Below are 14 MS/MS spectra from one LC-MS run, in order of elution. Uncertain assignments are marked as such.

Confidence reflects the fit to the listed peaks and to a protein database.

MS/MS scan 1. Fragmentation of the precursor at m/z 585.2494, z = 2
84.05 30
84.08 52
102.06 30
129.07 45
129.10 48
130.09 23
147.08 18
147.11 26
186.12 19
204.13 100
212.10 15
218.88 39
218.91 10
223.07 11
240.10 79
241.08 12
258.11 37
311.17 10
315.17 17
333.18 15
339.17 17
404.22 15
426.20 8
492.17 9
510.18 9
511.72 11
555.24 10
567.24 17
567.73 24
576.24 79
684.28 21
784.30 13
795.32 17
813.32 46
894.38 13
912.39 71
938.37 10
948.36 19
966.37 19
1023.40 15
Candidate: EQVEEEAEGK + a sodium ion in place of a proton (+21.982 Da) (site open)
Confidence: 90%
Alternatives: n/a
Fragment ions:
84.05 30 imm E-H2O
84.08 52 imm K-NH3
102.06 30 a1
129.07 45 ?
129.10 48 y1-H2O
130.09 23 y1-NH3
147.08 18 ?
147.11 26 y1
186.12 19 y2-H2O
204.13 100 y2
212.10 15 ?
218.88 39 ?
218.91 10 ?
223.07 11 ?
240.10 79 b2-H2O
241.08 12 b2-NH3
258.11 37 b2
311.17 10 ?
315.17 17 y3-H2O
333.18 15 y3
339.17 17 b3-H2O
404.22 15 y4
426.20 8 ?
492.17 9 ?
510.18 9 ?
511.72 11 y9-H2O²⁺
555.24 10 y5
567.24 17 ?
567.73 24 ?
576.24 79 precursor-H2O²⁺
684.28 21 y6
784.30 13 ?
795.32 17 y7-H2O
813.32 46 y7
894.38 13 y8-H2O
912.39 71 y8
938.37 10 a8
948.36 19 b8-H2O
966.37 19 b8
1023.40 15 b9

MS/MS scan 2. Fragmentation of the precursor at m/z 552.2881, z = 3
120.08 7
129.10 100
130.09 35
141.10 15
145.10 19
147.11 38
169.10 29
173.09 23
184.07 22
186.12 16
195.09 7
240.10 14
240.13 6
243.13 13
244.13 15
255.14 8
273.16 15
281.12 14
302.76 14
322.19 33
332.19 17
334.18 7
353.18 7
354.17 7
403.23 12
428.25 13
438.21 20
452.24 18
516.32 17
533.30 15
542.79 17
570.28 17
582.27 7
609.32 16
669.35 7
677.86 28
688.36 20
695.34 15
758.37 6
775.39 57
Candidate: GSGVHGSIK[Carbamidomethyl]SGDLAGQK
Confidence: 75%
Alternatives: n/a
Fragment ions:
120.08 7 ?
129.10 100 y1-H2O
130.09 35 y1-NH3
141.10 15 ?
145.10 19 ?
147.11 38 y1
169.10 29 ?
173.09 23 ?
184.07 22 b3-H2O
186.12 16 ?
195.09 7 internal HG
240.10 14 ?
240.13 6 ?
243.13 13 ?
244.13 15 internal SGV
255.14 8 internal K[Carbamidomethyl]S-H2O
273.16 15 internal K[Carbamidomethyl]S
281.12 14 ?
302.76 14 ?
322.19 33 ?
332.19 17 y3
334.18 7 ?
353.18 7 ?
354.17 7 ?
403.23 12 y4
428.25 13 ?
438.21 20 b5
452.24 18 ?
516.32 17 y5
533.30 15 ?
542.79 17 ?
570.28 17 b12²⁺
582.27 7 b7
609.32 16 y12²⁺
669.35 7 y13-NH3²⁺
677.86 28 y13²⁺
688.36 20 y7
695.34 15 b8
758.37 6 y8-NH3
775.39 57 y8

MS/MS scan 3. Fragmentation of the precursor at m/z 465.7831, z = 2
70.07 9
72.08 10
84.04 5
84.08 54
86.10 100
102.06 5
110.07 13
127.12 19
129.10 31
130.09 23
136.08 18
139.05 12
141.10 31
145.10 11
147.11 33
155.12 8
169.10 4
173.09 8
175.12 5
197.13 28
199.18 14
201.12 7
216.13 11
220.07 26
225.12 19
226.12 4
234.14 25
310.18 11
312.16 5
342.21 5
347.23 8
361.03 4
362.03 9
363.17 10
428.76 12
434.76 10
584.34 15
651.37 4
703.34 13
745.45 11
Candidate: K[Carbamidomethyl]GVLEISK
Confidence: 55%
Alternatives: [Carbamidomethyl]-KGVLEISK [15%]
These differ only in where the modification sits.
Fragment ions for the first candidate:
70.07 9 ?
72.08 10 imm V
84.04 5 imm E-H2O
84.08 54 imm K-NH3
86.10 100 imm L/I
102.06 5 imm E
110.07 13 ?
127.12 19 ?
129.10 31 y1-H2O
130.09 23 y1-NH3
136.08 18 ?
139.05 12 ?
141.10 31 ?
145.10 11 ?
147.11 33 y1
155.12 8 ?
169.10 4 ?
173.09 8 ?
175.12 5 ?
197.13 28 ?
199.18 14 ?
201.12 7 ?
216.13 11 y2-H2O
220.07 26 ?
225.12 19 ?
226.12 4 b2-NH3
234.14 25 y2
310.18 11 ?
312.16 5 ?
342.21 5 b3
347.23 8 y3
361.03 4 ?
362.03 9 ?
363.17 10 ?
428.76 12 ?
434.76 10 ?
584.34 15 b5
651.37 4 ?
703.34 13 ?
745.45 11 y7

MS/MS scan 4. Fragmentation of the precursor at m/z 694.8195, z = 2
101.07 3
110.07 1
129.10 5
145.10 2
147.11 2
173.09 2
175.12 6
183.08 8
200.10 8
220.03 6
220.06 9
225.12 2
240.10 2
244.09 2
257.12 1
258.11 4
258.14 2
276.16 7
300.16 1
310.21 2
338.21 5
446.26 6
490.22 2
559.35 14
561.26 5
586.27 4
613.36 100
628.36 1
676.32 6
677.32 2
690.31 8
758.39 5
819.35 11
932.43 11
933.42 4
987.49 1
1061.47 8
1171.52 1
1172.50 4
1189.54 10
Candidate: AQQELEEAEE[Carbamidomethyl]R
Confidence: 40%
Alternatives: AQQELEEAE[Carbamidomethyl]ER [35%]
These differ only in where the modification sits.
Fragment ions for the first candidate:
101.07 3 imm Q
110.07 1 ?
129.10 5 ?
145.10 2 ?
147.11 2 ?
173.09 2 ?
175.12 6 y1
183.08 8 b2-NH3
200.10 8 b2
220.03 6 ?
220.06 9 ?
225.12 2 ?
240.10 2 ?
244.09 2 ?
257.12 1 ?
258.11 4 ?
258.14 2 ?
276.16 7 ?
300.16 1 ?
310.21 2 ?
338.21 5 ?
446.26 6 ?
490.22 2 y3
559.35 14 ?
561.26 5 y4
586.27 4 y9-H2O²⁺
613.36 100 ?
628.36 1 ?
676.32 6 ?
677.32 2 ?
690.31 8 y5
758.39 5 ?
819.35 11 y6
932.43 11 y7
933.42 4 ?
987.49 1 ?
1061.47 8 y8
1171.52 1 y9-H2O
1172.50 4 y9-NH3
1189.54 10 y9

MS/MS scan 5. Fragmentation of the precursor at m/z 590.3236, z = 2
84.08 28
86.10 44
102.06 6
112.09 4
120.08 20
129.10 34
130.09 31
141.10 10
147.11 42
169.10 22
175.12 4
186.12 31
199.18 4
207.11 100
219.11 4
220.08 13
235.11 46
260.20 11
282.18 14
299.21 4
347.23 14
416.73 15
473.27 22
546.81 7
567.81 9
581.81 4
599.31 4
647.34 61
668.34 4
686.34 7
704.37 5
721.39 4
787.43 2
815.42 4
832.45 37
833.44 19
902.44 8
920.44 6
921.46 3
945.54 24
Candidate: SFLK[Carbamidomethyl]GNESLK
Confidence: 75%
Alternatives: n/a
Fragment ions:
84.08 28 imm K-NH3
86.10 44 imm L/I
102.06 6 imm E
112.09 4 ?
120.08 20 imm F
129.10 34 y1-H2O
130.09 31 y1-NH3
141.10 10 ?
147.11 42 y1
169.10 22 ?
175.12 4 ?
186.12 31 ?
199.18 4 ?
207.11 100 a2
219.11 4 ?
220.08 13 ?
235.11 46 b2
260.20 11 y2
282.18 14 ?
299.21 4 internal LK[Carbamidomethyl]
347.23 14 y3
416.73 15 y7²⁺
473.27 22 y8²⁺
546.81 7 y9²⁺
567.81 9 ?
581.81 4 precursor-NH3²⁺
599.31 4 ?
647.34 61 y6
668.34 4 ?
686.34 7 ?
704.37 5 b6
721.39 4 ?
787.43 2 ?
815.42 4 y7-NH3
832.45 37 y7
833.44 19 ?
902.44 8 b8-H2O
920.44 6 b8
921.46 3 ?
945.54 24 y8

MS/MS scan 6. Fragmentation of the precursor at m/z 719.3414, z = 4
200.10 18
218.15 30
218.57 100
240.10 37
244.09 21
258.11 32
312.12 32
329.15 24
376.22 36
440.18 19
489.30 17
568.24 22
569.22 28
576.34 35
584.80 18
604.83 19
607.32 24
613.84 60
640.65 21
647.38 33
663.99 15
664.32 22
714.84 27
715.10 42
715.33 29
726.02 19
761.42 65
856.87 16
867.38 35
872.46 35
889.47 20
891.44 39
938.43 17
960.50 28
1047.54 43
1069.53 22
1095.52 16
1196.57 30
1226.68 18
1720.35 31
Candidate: QAEQELADAHEQLNEVSAQNASISAAK with a sodium ion in place of a proton (+21.982 Da); the site is not settled
Confidence: 90%
Alternatives: n/a
Fragment ions:
200.10 18 b2
218.15 30 y2
218.57 100 ?
240.10 37 internal EQ-H2O
244.09 21 ?
258.11 32 internal EQ
312.12 32 b3-NH3
329.15 24 b3
376.22 36 y4
440.18 19 b4-NH3
489.30 17 y5
568.24 22 b5-H2O
569.22 28 b5-NH3
576.34 35 y6
584.80 18 ?
604.83 19 ?
607.32 24 ?
613.84 60 ?
640.65 21 ?
647.38 33 y7
663.99 15 y19³⁺
664.32 22 y19³⁺ 13C
714.84 27 precursor-H2O⁴⁺
715.10 42 ?
715.33 29 ?
726.02 19 y21³⁺
761.42 65 y8
856.87 16 ?
867.38 35 b8-H2O
872.46 35 ?
889.47 20 y9
891.44 39 y17²⁺
938.43 17 b9-H2O
960.50 28 y10
1047.54 43 y11
1069.53 22 ?
1095.52 16 ?
1196.57 30 ?
1226.68 18 ?
1720.35 31 ?

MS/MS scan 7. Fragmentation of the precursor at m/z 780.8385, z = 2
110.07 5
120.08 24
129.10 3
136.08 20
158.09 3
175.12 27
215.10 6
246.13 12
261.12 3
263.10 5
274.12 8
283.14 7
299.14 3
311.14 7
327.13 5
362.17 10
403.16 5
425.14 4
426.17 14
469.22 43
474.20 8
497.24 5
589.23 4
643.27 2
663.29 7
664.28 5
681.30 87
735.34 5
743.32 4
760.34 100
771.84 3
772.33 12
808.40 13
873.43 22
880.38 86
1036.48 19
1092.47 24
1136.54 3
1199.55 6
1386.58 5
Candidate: C[Carbamidomethyl]LEAVGLDPDMYR plus a sodium ion in place of a proton (+21.982 Da), site not determined
Confidence: 85%
Alternatives: n/a
Fragment ions:
110.07 5 ?
120.08 24 ?
129.10 3 ?
136.08 20 imm Y
158.09 3 y1-NH3
175.12 27 y1
215.10 6 ?
246.13 12 a2
261.12 3 ?
263.10 5 ?
274.12 8 b2
283.14 7 ?
299.14 3 ?
311.14 7 ?
327.13 5 ?
362.17 10 ?
403.16 5 b3
425.14 4 ?
426.17 14 ?
469.22 43 y3
474.20 8 b4
497.24 5 ?
589.23 4 ?
643.27 2 ?
663.29 7 y5-H2O
664.28 5 y5-NH3
681.30 87 y5
735.34 5 ?
743.32 4 ?
760.34 100 ?
771.84 3 precursor-H2O²⁺
772.33 12 precursor-NH3²⁺
808.40 13 ?
873.43 22 ?
880.38 86 b8
1036.48 19 ?
1092.47 24 b10
1136.54 3 ?
1199.55 6 ?
1386.58 5 b12

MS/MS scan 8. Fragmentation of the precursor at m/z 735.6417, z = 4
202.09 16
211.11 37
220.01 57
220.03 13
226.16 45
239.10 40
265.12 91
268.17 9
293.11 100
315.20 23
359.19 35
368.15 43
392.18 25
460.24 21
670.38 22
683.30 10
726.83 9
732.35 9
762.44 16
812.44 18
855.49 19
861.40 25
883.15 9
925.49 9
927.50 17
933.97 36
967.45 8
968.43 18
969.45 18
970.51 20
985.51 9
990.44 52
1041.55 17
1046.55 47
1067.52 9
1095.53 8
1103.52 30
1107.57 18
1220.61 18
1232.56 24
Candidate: YEVIATGIPKPEAIWYHDGKPITPDK with an M+1 precursor
Confidence: 90%
Alternatives: n/a
Intensity explained: 46% | Bonds covered: 10 of 25 | Order not shown by the fragments: Y1-E2, I4-I8, P9-K10, P11-Y16, G19-K20, P21-I22, P24-K26
Fragment ions:
202.09 16 ?
211.11 37 ?
220.01 57 ?
220.03 13 ?
226.16 45 internal PK
239.10 40 ?
265.12 91 a2
268.17 9 internal GIP
293.11 100 b2
315.20 23 ?
359.19 35 y3
368.15 43 ?
392.18 25 b3
460.24 21 y4
670.38 22 y6
683.30 10 ?
726.83 9 ?
732.35 9 ?
762.44 16 ?
812.44 18 ?
855.49 19 y8
861.40 25 ?
883.15 9 ?
925.49 9 ?
927.50 17 ?
933.97 36 y16²⁺
967.45 8 ?
968.43 18 ?
969.45 18 ?
970.51 20 y9
985.51 9 ?
990.44 52 ?
1041.55 17 ?
1046.55 47 y18²⁺
1067.52 9 ?
1095.53 8 ?
1103.52 30 ?
1107.57 18 y10
1220.61 18 ?
1232.56 24 ?

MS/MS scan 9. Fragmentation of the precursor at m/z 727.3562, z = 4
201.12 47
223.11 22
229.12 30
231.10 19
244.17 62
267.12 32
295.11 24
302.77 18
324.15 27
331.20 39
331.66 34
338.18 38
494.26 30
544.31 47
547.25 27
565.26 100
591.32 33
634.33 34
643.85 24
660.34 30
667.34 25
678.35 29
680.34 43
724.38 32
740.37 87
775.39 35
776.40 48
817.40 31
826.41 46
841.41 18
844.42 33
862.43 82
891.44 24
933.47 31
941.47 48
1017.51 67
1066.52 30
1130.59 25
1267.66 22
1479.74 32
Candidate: PSPPEGPLSYTETAPDHISLHWYSPK
Confidence: 99%
Alternatives: n/a
Intensity explained: 69% | Bonds covered: 14 of 25 | Order not shown by the fragments: P1-G6, P7-L8, T11-E12, T13-A14, P15-D16, S19-L20, P25-K26
Fragment ions:
201.12 47 internal LS
223.11 22 ?
229.12 30 ?
231.10 19 internal TE
244.17 62 y2
267.12 32 ?
295.11 24 ?
302.77 18 ?
324.15 27 internal PPE
331.20 39 y3
331.66 34 ?
338.18 38 internal HIS
494.26 30 y4
544.31 47 ?
547.25 27 b6-H2O
565.26 100 b6
591.32 33 internal PPEGPL
634.33 34 y10²⁺
643.85 24 ?
660.34 30 ?
667.34 25 ?
678.35 29 ?
680.34 43 y5
724.38 32 ?
740.37 87 y12²⁺
775.39 35 b8
776.40 48 ?
817.40 31 y6
826.41 46 y14²⁺
841.41 18 ?
844.42 33 b9-H2O
862.43 82 b9
891.44 24 ?
933.47 31 ?
941.47 48 y16²⁺
1017.51 67 y8
1066.52 30 y18²⁺
1130.59 25 y9
1267.66 22 y10
1479.74 32 y12

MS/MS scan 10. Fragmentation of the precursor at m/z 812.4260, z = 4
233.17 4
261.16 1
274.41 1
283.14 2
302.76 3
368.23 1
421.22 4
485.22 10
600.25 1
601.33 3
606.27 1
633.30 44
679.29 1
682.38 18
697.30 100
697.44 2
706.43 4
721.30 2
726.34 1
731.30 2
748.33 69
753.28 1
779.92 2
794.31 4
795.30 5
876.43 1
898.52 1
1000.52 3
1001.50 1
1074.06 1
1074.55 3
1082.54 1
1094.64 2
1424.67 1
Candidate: FILKPDDNGVPNAILTLDNVTLDDRGEYK with an M+1 precursor
Confidence: 45%
Alternatives: FILKPDDN[Deamidated]GVPNAILTLDNVTLDDRGEYK [15%]
The extra dalton could be deamidation or an isotope peak.
Fragment ions for the first candidate:
233.17 4 a2
261.16 1 b2
274.41 1 ?
283.14 2 ?
302.76 3 ?
368.23 1 ?
421.22 4 ?
485.22 10 ?
600.25 1 ?
601.33 3 ?
606.27 1 ?
633.30 44 ?
679.29 1 ?
682.38 18 ?
697.30 100 ?
697.44 2 ?
706.43 4 ?
721.30 2 ?
726.34 1 ?
731.30 2 ?
748.33 69 ?
753.28 1 ?
779.92 2 ?
794.31 4 ?
795.30 5 ?
876.43 1 ?
898.52 1 ?
1000.52 3 b9
1001.50 1 ?
1074.06 1 y19²⁺
1074.55 3 ?
1082.54 1 b10-NH3
1094.64 2 ?
1424.67 1 y12

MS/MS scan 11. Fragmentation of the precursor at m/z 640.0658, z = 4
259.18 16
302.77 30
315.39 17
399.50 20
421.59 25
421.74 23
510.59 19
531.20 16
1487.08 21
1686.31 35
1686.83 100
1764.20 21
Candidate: no confident match

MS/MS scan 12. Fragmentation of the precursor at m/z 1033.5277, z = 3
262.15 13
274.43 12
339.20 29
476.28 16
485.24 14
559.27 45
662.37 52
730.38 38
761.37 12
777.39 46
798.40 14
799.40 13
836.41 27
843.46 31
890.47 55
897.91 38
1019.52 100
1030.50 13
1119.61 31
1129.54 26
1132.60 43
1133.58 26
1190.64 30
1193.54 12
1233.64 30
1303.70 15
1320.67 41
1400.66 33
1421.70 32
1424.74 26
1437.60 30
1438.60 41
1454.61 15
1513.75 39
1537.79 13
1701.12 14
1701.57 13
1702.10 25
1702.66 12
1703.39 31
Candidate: LTTYSPTHDLVDGLYTSTLELDWTLSR with an M+1 precursor
Confidence: 90%
Alternatives: n/a
Intensity explained: 43% | Bonds covered: 12 of 26 | Order not shown by the fragments: L1-L10, V11-G13, Y15-T16, T24-L25, S26-R27
Fragment ions:
262.15 13 y2
274.43 12 ?
339.20 29 ?
476.28 16 y4
485.24 14 ?
559.27 45 ?
662.37 52 y5
730.38 38 ?
761.37 12 ?
777.39 46 y6
798.40 14 ?
799.40 13 ?
836.41 27 ?
843.46 31 ?
890.47 55 y7
897.91 38 ?
1019.52 100 y8
1030.50 13 ?
1119.61 31 ?
1129.54 26 b10
1132.60 43 y9
1133.58 26 ?
1190.64 30 ?
1193.54 12 ?
1233.64 30 y10
1303.70 15 ?
1320.67 41 y11
1400.66 33 b13
1421.70 32 ?
1424.74 26 ?
1437.60 30 ?
1438.60 41 ?
1454.61 15 ?
1513.75 39 b14
1537.79 13 ?
1701.12 14 ?
1701.57 13 ?
1702.10 25 ?
1702.66 12 ?
1703.39 31 ?

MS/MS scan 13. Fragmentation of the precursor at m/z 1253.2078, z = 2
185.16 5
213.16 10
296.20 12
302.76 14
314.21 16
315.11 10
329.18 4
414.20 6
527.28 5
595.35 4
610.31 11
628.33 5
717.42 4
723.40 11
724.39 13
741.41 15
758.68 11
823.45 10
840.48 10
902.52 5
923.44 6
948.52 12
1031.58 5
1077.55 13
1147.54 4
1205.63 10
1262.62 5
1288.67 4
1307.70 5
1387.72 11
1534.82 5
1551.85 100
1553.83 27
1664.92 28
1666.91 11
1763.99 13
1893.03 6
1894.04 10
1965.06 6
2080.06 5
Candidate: LVTLNAEVIPFYLEK[Carboxymethyl]LEQTVK
Confidence: 35%
Alternatives: n/a
Fragment ions:
185.16 5 a2
213.16 10 b2
296.20 12 b3-H2O
302.76 14 ?
314.21 16 b3
315.11 10 ?
329.18 4 internal TLN
414.20 6 internal NAEV
527.28 5 ?
595.35 4 b6-NH3
610.31 11 ?
628.33 5 ?
717.42 4 y6
723.40 11 b7-H2O
724.39 13 b7-NH3
741.41 15 b7
758.68 11 ?
823.45 10 b8-NH3
840.48 10 b8
902.52 5 ?
923.44 6 ?
948.52 12 ?
1031.58 5 ?
1077.55 13 ?
1147.54 4 ?
1205.63 10 ?
1262.62 5 ?
1288.67 4 ?
1307.70 5 ?
1387.72 11 ?
1534.82 5 y12-H2O
1551.85 100 ?
1553.83 27 ?
1664.92 28 ?
1666.91 11 ?
1763.99 13 ?
1893.03 6 ?
1894.04 10 y15
1965.06 6 y16
2080.06 5 ?

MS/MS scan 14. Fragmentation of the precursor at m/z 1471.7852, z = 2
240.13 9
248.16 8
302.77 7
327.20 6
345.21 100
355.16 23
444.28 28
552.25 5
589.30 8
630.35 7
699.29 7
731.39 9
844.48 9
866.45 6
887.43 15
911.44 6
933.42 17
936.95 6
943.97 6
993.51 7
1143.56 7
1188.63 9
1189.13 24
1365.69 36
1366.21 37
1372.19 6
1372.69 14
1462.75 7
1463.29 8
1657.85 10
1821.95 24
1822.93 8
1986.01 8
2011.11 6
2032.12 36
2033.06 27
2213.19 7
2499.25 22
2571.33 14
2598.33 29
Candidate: VLPAADGGTEPLPEGLFWLLLTGEVPTK plus a sodium ion in place of a proton (+21.982 Da), site not determined
Confidence: 40%
Alternatives: n/a
Fragment ions:
240.13 9 internal PAA
248.16 8 y2
302.77 7 ?
327.20 6 y3-H2O
345.21 100 y3
355.16 23 ?
444.28 28 y4
552.25 5 ?
589.30 8 b6
630.35 7 y6
699.29 7 ?
731.39 9 y7
844.48 9 y8
866.45 6 ?
887.43 15 ?
911.44 6 ?
933.42 17 b10
936.95 6 ?
943.97 6 ?
993.51 7 ?
1143.56 7 b12
1188.63 9 ?
1189.13 24 ?
1365.69 36 y26²⁺
1366.21 37 ?
1372.19 6 ?
1372.69 14 ?
1462.75 7 precursor-H2O²⁺
1463.29 8 precursor-NH3²⁺
1657.85 10 ?
1821.95 24 ?
1822.93 8 ?
1986.01 8 b19
2011.11 6 ?
2032.12 36 ?
2033.06 27 ?
2213.19 7 ?
2499.25 22 b24
2571.33 14 ?
2598.33 29 b25

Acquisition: The sample derives from Drosophila melanogaster. Sample conditions: material: flight muscle. Enzyme: trypsin. Which instrument and fragmentation? Q Exactive HF and HCD.